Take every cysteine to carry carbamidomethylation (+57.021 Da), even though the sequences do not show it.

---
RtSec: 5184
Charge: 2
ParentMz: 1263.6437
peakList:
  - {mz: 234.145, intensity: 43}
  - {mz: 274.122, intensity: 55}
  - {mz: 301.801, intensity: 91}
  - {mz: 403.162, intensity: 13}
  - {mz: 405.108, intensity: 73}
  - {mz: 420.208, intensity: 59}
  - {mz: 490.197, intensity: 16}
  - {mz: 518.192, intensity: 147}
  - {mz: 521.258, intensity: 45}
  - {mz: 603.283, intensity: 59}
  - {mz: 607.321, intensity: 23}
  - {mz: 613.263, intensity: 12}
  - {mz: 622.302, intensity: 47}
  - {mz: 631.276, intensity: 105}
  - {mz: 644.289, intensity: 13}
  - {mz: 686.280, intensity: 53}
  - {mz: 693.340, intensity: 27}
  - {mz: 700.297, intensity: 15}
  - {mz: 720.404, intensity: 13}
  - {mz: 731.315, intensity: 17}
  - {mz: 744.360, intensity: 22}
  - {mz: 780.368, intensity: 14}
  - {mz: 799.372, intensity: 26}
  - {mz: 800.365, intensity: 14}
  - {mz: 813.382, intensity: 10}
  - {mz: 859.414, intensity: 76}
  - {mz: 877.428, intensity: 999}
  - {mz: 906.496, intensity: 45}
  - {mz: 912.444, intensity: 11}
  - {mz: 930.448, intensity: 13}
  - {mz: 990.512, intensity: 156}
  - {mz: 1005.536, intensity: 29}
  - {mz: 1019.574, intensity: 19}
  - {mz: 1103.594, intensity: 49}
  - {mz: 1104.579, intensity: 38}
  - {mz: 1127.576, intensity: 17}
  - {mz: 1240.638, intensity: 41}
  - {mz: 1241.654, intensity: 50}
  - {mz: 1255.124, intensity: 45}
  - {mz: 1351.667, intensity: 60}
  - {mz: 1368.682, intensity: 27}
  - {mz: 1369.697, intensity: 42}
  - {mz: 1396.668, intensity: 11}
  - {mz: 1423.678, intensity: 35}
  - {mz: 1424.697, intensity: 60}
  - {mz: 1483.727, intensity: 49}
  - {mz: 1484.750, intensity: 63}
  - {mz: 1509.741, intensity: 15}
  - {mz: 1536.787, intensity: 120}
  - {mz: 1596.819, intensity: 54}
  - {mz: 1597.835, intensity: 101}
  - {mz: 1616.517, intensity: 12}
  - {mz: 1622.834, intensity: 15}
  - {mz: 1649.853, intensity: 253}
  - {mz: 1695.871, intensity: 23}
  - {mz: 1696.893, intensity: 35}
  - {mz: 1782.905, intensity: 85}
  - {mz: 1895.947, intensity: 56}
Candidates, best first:
1) ICEDILSVLDQHLIPSATTGESK - very strong
Chemical formula: C108H180N28O39S; Share of listed intensity explained: 79%; Bond coverage: 18 of 22; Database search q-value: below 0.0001; Protein match: 14-3-3 domain-containing protein (SMACR_00625, A0A8S8ZRF9); Taxon: Sordaria macrospora; Neutral mass: 2525.273 Da
Annotation: 877.428 y9 | 1649.853 b14 | 990.512 y10 | 518.192 b4 | 1536.787 b13 | 631.276 b5 | 1597.835 y15 M+1 | 1782.905 y17 | 859.414 y9-H2O | 405.108 int. CED | 1351.667 y13-NH3 | 603.283 a5 | 420.208 y4 | 274.122 b2 | 1596.819 y15 | 1103.594 y11 | 1483.727 y14 | 622.302 y6 | 1255.124 precursor-NH3 2+ | 521.258 y5 | 234.145 y2 | 1240.638 y12 | 1423.678 b12 | 693.340 y7 | 1695.871 y16 | 744.360 b6 | 490.197 a4 | 780.368 y8 | 930.448 b8 | 403.162 b3 | 613.263 b5-H2O | 912.444 b8-H2O | 813.382 b7-H2O

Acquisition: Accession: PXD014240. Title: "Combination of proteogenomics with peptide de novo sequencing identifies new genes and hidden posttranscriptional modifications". The sample material stems from Sordaria macrospora. Experimental condition: strain: R19027 (wild type); genotype: wild type; genome: PRJNA391581; material: mycelium; time: 7 days; medium: BMM liquid medium; method: trypsin digestion, pH 8. The protease here was trypsin.